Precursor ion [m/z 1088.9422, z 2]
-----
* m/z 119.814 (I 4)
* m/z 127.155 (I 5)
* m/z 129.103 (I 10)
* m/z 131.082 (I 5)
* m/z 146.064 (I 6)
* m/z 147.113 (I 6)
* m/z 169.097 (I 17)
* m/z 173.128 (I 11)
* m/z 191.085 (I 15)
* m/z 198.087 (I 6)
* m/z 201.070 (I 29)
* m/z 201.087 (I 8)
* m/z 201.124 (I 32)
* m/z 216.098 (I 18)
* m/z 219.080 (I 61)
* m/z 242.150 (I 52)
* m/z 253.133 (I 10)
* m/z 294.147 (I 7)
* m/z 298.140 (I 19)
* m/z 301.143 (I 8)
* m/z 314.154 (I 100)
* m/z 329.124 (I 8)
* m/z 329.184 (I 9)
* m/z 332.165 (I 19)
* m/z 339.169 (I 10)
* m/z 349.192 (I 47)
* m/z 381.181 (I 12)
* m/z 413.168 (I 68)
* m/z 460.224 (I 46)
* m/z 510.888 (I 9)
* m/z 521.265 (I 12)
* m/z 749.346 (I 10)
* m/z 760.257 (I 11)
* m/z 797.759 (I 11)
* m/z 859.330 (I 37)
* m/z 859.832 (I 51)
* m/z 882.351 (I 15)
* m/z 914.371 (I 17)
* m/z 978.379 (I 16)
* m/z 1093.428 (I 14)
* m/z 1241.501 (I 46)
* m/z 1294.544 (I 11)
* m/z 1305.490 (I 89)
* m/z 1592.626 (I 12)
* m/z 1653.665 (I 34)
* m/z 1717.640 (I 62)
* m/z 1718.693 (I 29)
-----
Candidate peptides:
1) MSIQPAEDPDDYDDGFSM(ox)K (high, 99%)
Modified residues: oxidation on M18
Elemental formula: C91H133N21O37S2
Calculated monoisotopic mass: 2175.8613 Da
Precursor error: +3.9 ppm
Matched intensity: 79%
Cleavages seen: 10 of 18
Organism: Homo sapiens
Residues whose order the peaks leave open: M1-S2, P5-D8, P9-D10, Y12-D14, G15-F16
Peak annotations: 147.113 y1, 294.147 y2, 381.181 y3, 978.379 y8, 1093.428 y9, 1305.490 y11, 1717.640 y15, 859.330 y15^2, 219.080 b2, 332.165 b3, 460.224 b4, 1592.626 b14, 129.103 y1-18, 1241.501 y11-64, 1653.665 y15-64, 914.371 y16-18^2, 201.070 b2-18, 314.154 b3-18, 191.085 a2, 169.097 internal PA, 173.128 internal SI-28, 201.087 internal AE, 201.124 internal SI, 242.150 internal IQ, 298.140 internal PAE, 329.184 internal SIQ, 413.168 internal PAED, 859.832 y15^2 isotope

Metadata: The analysed material came from Homo sapiens. Fragmentation was carried out by HCD.